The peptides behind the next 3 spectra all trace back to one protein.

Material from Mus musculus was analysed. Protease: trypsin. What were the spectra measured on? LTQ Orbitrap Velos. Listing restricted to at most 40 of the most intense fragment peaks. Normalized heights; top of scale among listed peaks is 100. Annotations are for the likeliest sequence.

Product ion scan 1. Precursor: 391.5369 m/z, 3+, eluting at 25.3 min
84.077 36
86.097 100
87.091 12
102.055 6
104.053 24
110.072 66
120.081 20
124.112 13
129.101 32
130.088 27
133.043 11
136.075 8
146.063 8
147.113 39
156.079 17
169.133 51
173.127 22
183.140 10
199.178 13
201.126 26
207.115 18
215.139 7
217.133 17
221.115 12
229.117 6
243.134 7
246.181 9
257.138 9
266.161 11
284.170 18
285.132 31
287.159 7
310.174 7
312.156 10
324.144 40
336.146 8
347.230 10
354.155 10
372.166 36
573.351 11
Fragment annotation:
- 86.097: immonium L/I
- 102.055: immonium E
- 110.072: immonium H
- 120.081: immonium F
- 129.101: y1-H2O+
- 130.088: y1-NH3+
- 147.113: y1+
- 215.139: int(LT)
- 229.117: int(DL)
- 246.181: y2+
- 257.138: a2+
- 285.132: b2+
- 347.230: y3+
- 354.155: b3-H2O+
- 372.166: b3+
Best match: HFSPEDLTVK
Estimated confidence: almost certain
Lower-ranked matches: none in contention

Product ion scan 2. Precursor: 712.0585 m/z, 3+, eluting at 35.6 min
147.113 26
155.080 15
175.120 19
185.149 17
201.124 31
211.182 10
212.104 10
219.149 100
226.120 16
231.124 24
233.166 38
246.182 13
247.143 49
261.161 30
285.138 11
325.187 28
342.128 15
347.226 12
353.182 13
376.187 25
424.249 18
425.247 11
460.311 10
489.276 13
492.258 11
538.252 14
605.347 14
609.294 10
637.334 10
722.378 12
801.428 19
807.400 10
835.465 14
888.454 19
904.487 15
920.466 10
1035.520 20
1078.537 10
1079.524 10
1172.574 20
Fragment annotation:
- 147.113: y1+
- 219.149: a2+
- 246.182: y2+
- 247.143: b2+
- 342.128: int(PED)
- 347.226: y3+
- 460.311: y4+
- 489.276: b4-H2O+
- 801.428: y7+
- 888.454: y8+
- 1035.520: y9+
- 1172.574: y10+
Best match: FVIFLDVKHFSPEDLTVK
Estimated confidence: almost certain
Lower-ranked matches: none in contention

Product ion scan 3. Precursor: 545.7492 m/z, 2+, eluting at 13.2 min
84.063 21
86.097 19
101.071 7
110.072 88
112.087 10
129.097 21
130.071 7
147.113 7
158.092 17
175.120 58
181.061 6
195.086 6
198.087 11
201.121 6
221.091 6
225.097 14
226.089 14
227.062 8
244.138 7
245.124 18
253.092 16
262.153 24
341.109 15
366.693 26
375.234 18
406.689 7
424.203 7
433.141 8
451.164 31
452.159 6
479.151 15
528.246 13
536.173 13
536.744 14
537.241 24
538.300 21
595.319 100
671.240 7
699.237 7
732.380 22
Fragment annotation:
- 86.097: immonium L/I
- 101.071: a1+
- 110.072: immonium H
- 112.087: immonium R-NH3
- 158.092: y1-NH3+
- 175.120: y1+
- 195.086: int(HG)
- 201.121: int(IS)
- 221.091: int(GY)
- 225.097: int(DH-CO)
- 227.062: b2-NH3+
- 244.138: y2-H2O+
- 245.124: y2-NH3+
- 253.092: int(DH)
- 262.153: y2+
- 341.109: b3-H2O+
- 366.693: y6++
- 375.234: y3+
- 424.203: y7++
- 479.151: b4-NH3+
- 536.173: b5-NH3+
- 536.744: precursor-H2O++
- 537.241: precursor-NH3++
- 538.300: y4+
- 595.319: y5+
- 699.237: b6-NH3+
- 732.380: y6+
Best match: QDDHGYISR
Estimated confidence: almost certain
Lower-ranked matches: none in contention

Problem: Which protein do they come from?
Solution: Alpha-crystallin A chain (Cryaa, P24622).

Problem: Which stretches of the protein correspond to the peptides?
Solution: FVIFLDVKHFSPEDLTVK (94-111), HFSPEDLTVK (102-111), QDDHGYISR (127-135).

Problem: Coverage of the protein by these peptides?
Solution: 27 of its 196 residues (14%).